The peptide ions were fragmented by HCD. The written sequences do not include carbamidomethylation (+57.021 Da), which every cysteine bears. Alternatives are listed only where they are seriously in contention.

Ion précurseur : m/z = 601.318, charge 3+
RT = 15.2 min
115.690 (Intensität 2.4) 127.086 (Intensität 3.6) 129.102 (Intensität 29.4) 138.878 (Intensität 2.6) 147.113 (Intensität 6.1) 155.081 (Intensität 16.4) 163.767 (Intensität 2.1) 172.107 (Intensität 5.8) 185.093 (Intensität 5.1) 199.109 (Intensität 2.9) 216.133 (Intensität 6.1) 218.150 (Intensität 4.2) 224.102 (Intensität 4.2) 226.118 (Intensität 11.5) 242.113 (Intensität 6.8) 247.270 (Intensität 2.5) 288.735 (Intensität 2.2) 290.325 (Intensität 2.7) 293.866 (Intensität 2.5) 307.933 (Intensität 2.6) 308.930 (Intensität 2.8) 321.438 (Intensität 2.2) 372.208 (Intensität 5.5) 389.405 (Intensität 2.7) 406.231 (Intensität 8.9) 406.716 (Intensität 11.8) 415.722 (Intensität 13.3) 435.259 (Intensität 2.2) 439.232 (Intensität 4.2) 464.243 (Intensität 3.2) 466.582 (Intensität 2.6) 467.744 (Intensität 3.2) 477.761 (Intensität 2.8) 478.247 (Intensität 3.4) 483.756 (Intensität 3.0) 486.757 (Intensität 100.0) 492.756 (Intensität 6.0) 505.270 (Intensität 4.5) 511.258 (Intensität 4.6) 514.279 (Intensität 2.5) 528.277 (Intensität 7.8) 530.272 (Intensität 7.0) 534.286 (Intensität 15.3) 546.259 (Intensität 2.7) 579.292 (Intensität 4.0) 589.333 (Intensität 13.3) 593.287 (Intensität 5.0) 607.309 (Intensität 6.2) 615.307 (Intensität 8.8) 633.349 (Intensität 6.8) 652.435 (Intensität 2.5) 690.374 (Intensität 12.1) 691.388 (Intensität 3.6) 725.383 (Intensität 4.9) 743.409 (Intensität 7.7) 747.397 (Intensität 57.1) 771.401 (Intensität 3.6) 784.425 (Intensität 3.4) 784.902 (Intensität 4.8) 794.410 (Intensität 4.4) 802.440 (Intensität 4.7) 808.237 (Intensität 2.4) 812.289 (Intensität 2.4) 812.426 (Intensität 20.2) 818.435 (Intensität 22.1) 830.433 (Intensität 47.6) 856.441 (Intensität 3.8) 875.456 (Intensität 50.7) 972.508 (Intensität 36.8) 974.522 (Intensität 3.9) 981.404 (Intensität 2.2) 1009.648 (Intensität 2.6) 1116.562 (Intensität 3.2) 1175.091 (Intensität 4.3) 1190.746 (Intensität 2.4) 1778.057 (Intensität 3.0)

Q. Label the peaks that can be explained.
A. 147.113 (y1 +K), 218.150 (y2 +A), 406.231 (y4 +ST), 534.286 (y5 +Q), 633.349 (y6 +V), 690.374 (y7 +G), 747.397 (y8 +G), 818.435 (y9 +A), 875.456 (y10 +G), 972.508 (y11 +P), 486.757 (y11++), 530.272 (y12++ +S), 1116.562 (y13 +G), 607.309 (y14++ +P), 216.133 (b2 +SK), 589.333 (b6), 743.409 (b8 +PG), 372.208 (b8++), 830.433 (b9 +S), 415.722 (b9++), 464.243 (b10++ +P), 492.756 (b11++ +G), 528.277 (b12++ +A), 129.102 (y1-H2O), 477.761 (y11-H2O++), 478.247 (y11-NH3++), 784.902 (y18-H2O++), 199.109 (b2-NH3), 725.383 (b8-H2O), 812.426 (b9-H2O), 406.716 (b9-H2O++), 483.756 (b11-H2O++), 802.440 (a9), 127.086 (internal PG-CO), 155.081 (internal PG), 185.093 (internal SP), 224.102 (internal GSP-H2O), 226.118 (internal PGA), 242.113 (internal GSP), 439.232 (internal PGAGGV)

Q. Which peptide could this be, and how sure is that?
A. SKKTGSPGSPGAGGVQSTAK (very strong)

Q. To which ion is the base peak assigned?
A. That peak, m/z 486.757, is y11++: the last 11 residues (PGAGGVQSTAK), charge 2+.